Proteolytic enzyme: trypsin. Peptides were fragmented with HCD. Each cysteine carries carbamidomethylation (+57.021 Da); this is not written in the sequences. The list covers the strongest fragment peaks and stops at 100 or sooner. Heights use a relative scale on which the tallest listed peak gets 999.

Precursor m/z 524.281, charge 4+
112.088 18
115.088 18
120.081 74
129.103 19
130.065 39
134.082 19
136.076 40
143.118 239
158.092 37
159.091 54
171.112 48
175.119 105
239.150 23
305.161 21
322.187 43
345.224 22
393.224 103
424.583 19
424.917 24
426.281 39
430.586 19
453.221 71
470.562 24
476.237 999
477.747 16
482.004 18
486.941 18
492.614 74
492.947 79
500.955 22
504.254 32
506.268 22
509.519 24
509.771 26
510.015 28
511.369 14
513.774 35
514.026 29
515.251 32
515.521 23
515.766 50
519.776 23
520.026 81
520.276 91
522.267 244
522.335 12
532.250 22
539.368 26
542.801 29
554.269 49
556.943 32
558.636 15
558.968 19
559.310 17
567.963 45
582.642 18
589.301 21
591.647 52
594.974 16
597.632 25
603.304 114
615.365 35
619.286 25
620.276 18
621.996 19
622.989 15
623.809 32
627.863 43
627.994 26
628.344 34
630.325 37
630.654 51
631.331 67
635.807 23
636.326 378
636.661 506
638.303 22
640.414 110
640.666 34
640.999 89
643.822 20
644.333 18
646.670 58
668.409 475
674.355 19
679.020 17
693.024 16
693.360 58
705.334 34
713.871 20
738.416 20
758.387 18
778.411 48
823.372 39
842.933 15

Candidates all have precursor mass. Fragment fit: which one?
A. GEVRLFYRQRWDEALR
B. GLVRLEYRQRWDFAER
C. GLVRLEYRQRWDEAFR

(C)
b and y ion matches: 3 for A, 12 for B and 16 for C.

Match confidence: very high, 99%
Fragment matches: 112.088 = imm. R-NH3 | 120.081 = imm. F | 136.076 = imm. Y | 143.118 = a2 | 158.092 = y1-NH3 | 159.091 = imm. W | 171.112 = b2 | 175.119 = y1 | 305.161 = y2-NH3 | 322.187 = y2 | 393.224 = y3 | 424.583 = b10^3 | 424.917 = b10^3 M+1 | 426.281 = b4 | 476.237 = y10^3 | 504.254 = y4-H2O | 511.369 = a5 | 519.776 = precursor-H2O^4 | 520.026 = precursor-NH3^4 | 520.276 = precursor-NH3^4 M+1 | 522.267 = y4 | 522.335 = b5-NH3 | 539.368 = b5 | 554.269 = y8^2 | 556.943 = y12^3 | 567.963 = b13^3 | 591.647 = b14^3 | 619.286 = y5-H2O | 623.809 = y9-NH3^2 | 640.414 = a6 | 640.666 = b15^3 | 668.409 = b6 | 705.334 = y10-NH3^2 | 778.411 = b12-NH3^2 | 823.372 = y6 | 842.933 = b13-NH3^2